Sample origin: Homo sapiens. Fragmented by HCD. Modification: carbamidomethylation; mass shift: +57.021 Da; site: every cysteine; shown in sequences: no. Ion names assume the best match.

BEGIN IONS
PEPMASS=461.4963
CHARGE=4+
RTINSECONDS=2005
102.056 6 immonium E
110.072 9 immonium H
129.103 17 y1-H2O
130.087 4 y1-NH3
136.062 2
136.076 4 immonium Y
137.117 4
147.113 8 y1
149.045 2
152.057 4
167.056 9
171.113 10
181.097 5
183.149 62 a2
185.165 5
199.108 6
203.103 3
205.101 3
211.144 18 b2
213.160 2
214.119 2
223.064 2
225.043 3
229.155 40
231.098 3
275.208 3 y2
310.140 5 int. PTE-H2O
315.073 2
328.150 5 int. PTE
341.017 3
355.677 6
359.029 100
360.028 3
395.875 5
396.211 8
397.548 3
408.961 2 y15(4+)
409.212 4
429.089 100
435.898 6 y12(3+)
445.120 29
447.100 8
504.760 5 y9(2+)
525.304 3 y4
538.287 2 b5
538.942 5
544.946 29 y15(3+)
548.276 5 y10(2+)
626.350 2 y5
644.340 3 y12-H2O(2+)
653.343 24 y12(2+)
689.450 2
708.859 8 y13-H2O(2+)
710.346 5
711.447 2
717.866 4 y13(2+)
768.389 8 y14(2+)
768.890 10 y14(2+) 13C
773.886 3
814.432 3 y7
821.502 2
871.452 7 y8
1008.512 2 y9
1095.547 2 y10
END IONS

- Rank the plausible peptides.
  1. PIPTEPLSHGSTTSYKK: 0.99